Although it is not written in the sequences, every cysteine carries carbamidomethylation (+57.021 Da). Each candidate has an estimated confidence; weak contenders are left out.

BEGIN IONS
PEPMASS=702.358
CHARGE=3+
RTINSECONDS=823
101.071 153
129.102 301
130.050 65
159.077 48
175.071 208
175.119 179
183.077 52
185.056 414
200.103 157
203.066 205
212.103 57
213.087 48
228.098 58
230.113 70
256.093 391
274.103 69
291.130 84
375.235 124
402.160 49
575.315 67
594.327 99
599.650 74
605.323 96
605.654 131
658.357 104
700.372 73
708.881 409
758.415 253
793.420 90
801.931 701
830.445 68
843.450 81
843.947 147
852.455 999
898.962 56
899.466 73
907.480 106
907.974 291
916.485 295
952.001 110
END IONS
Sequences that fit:
#1 DSAQTSVTQAQREKAELSR - very strong, 99%
PTMs: none; Theoretical neutral mass: 2104.0509 Da; Explained intensity: 84%; Backbone bonds with an ion: 11 of 18; From protein: Nuclear mitotic apparatus protein 1 (NUMA1, Q14980); Residues: 632-650; Protein's organism: Homo sapiens; Order taken from the database: D1-S2, A10-K14, A15-E16, L17-S18
Peak identities: 101.071 is imm(Q), 159.077 is internal-SA, 175.071 is a(2), 175.119 is y(1), 185.056 is b(2)-H2O, 200.103 is internal-AQ, 203.066 is b(2), 212.103 is internal-QT-H2O, 230.113 is internal-QT, 256.093 is b(3)-H2O, 274.103 is b(3), 375.235 is y(3), 402.160 is b(4), 575.315 is y(5), 594.327 is y(10) 2+, 658.357 is y(11) 2+, 700.372 is y(12)-NH3 2+, 708.881 is y(12) 2+, 758.415 is y(13) 2+, 793.420 is y(14)-NH3 2+, 801.931 is y(14) 2+, 843.450 is y(15)-H2O 2+, 843.947 is y(15)-NH3 2+, 852.455 is y(15) 2+, 907.480 is y(16)-H2O 2+, 907.974 is y(16)-NH3 2+, 916.485 is y(16) 2+, 952.001 is y(17) 2+

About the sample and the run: Sampled organism(s): Homo sapiens. Sample conditions: material: peripheral blood mononuclear cells; treatment: inflammatory stimulation plus dexamethasone; extract: nuclear proteins; method: Q Exactive LC-MS/MS. The sample was digested using trypsin. Method used for fragmentation: HCD.